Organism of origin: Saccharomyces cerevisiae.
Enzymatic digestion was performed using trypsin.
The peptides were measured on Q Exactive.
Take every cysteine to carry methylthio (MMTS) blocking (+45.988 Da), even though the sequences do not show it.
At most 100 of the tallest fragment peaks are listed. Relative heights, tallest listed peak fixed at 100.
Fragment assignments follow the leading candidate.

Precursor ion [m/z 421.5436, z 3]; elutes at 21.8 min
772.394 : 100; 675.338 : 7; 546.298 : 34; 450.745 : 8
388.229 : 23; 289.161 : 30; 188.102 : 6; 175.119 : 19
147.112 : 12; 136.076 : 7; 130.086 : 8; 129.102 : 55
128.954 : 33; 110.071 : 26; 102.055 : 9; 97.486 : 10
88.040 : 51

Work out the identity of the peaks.
ion	m/z
y1 +R	175.119
y2 +N	289.161
y3 +V	388.229
y5 +GT	546.298
y6 +E	675.338
y7 +P	772.394
y8^2 +K	450.745
a2	188.102
Imm-E	102.055

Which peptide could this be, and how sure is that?
NTM(+15.99)KPEGTVNR (confident)